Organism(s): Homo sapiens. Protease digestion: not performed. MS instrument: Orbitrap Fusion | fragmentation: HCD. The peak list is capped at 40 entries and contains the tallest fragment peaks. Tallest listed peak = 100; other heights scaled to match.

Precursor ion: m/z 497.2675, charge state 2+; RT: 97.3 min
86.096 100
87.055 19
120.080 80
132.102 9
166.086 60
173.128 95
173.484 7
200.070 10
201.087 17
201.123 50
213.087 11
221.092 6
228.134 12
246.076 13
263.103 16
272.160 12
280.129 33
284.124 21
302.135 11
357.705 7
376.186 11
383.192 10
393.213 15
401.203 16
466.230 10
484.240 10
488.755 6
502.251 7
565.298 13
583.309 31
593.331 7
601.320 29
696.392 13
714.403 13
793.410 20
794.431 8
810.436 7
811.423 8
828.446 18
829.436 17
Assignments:
- y1 +F, 166.086
- y2 +N, 280.129
- y3 +L, 393.213
- y5 +TV, 593.331
- y7 +AE, 793.410
- b2 +SL, 201.123
- b3 +A, 272.160
- b4 +E, 401.203
- b5 +T, 502.251
- b6 +V, 601.320
- b7 +L, 714.403
- b8 +N, 828.446
- y2-NH3, 263.103
- y3-NH3, 376.186
- b4-H2O, 383.192
- b5-H2O, 484.240
- b6-H2O, 583.309
- b7-H2O, 696.392
- b8-H2O, 810.436
- b8-NH3, 811.423
- a2, 173.128
- parent-NH3++, 488.755
- internal AE, 201.087
- internal LN, 228.134
- internal AET-H2O, 284.124
- internal AET, 302.135
- Imm-L/I, 86.096
- Imm-N, 87.055
- Imm-F, 120.080
Match: SLAETVLNF
Estimated confidence: almost certain, 99%
Competing matches: n/a
Modifications: none
Formula: C45H72N10O15
Calculated monoisotopic mass: 992.5179 Da
Precursor mass error: +2.6 ppm
Cleavages seen: 7 of 8
Source protein: Exonuclease 3'-5' domain-containing protein 2 (EXD2, Q9NVH0)
Residues: 209-217
Order not shown by the fragments: S1-L2